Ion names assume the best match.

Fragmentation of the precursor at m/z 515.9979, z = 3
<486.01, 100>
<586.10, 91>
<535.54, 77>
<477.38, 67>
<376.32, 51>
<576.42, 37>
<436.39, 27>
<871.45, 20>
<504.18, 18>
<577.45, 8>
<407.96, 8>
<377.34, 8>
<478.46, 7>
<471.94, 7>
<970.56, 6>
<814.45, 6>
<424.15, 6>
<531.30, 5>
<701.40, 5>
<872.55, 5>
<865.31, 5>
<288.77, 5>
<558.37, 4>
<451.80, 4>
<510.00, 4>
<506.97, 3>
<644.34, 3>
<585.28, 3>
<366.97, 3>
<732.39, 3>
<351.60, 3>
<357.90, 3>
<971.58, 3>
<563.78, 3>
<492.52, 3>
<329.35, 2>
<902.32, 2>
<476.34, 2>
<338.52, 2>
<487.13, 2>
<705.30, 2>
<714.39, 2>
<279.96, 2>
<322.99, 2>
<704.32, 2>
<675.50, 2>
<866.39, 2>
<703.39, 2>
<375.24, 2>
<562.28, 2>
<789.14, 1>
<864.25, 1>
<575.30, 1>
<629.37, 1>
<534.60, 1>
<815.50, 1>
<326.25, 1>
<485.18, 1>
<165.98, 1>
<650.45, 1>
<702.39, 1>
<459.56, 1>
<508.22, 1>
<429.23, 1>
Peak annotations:
288.77 y3++
366.97 y5++
376.32 y1
377.34 y1 iso1
407.96 b5++
436.39 b6++
477.38 y2
478.46 y2 iso1
486.01 b7++
535.54 b8++
558.37 y3-H2O
576.42 y3
577.45 y3 iso1
586.10 b9++
701.40 b4
702.39 b4 iso1
732.39 y5
814.45 b5
815.50 b5 iso1
871.45 b6
872.55 b6 iso1
970.56 b7
971.58 b7 iso1
Suggested sequence: [TMT6plex]-VVC[Carbamidomethyl]LLGVVTK[TMT6plex] - 0.99
Theoretical neutral mass: 1544.9730 Da; Mass error: -0.7 ppm; Species: Homo sapiens; Neutral mass: 1544.972 Da; Termini: one end was not made by the enzyme

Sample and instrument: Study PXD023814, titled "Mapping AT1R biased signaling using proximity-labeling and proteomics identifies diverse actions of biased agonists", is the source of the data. Material from Homo sapiens was analysed. Experimental condition: material: cells (streptavidin-enriched proximity-labeled proteins); genotype: doxycycline-inducible AT1R-APEX overexpression; extract: biotin-streptavidin enrichment; method: TMT multiplexed labeling, Orbitrap. Enzyme used for proteolysis: trypsin. The fragmentation method was CID. The fragment scans are low resolution (about ±0.5 m/z).